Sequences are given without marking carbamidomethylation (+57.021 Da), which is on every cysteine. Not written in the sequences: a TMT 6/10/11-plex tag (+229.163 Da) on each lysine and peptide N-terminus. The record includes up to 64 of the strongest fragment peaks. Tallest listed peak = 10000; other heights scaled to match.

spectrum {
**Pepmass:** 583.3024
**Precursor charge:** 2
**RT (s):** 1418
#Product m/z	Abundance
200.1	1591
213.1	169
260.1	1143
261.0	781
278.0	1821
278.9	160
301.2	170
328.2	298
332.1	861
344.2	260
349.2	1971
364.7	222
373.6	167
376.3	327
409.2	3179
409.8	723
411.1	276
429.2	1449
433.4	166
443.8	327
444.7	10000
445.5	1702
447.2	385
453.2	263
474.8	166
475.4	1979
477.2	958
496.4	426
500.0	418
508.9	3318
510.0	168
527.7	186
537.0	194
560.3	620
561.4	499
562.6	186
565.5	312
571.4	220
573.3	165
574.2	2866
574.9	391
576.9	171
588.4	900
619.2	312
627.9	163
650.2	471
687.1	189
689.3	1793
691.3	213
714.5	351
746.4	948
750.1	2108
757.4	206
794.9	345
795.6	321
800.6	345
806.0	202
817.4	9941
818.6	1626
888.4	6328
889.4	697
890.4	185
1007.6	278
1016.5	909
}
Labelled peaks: y2 (278.0); y3 (349.2); y5 (477.2); y7 (691.3); b1 (344.2); b2 (475.4); b3 (588.4); b4 (689.3); b5 (746.4); b6 (817.4); b7 (888.4); b8 (1016.5); y2-H2O (260.1); y3-NH3 (332.1); b3-NH3 (571.4); a2 (447.2); p-H2O²⁺ (574.2); b6 iso1 (818.6); b7 iso1 (889.4)
Proposed sequence: NMITGAAQM
Conf.: 99%
Mods: only the fixed ones
Chemical formula: C45[13C]4H85N12[15N]O15S2
Mass error: +5.9 ppm
Protein match: Elongation factor Tu (tufA, P0A6N3)
Observed mass: 1164.590 Da
Stretches of unproven order: none

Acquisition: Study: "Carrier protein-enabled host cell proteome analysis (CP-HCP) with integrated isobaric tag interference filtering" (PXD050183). Sample species: Escherichia coli. The study tests how a high-abundance recombinant protein (BSA) interferes with quantification of E. coli host cell proteins in TMT-multiplexed carrier-proteome experiments. It compares MS2 and MS3 (SPS with real-time search) acquisition methods and introduces an interference detection channel to flag co-isolation and co-fragmentation. Sample details: strain: DH5-alpha; material: cell lysate digest; medium: LB broth. Cleavage enzyme: trypsin. Fragmentation by CID; spectra measured on Orbitrap Fusion. Low-resolution MS/MS; allow 0.5 m/z on fragment masses.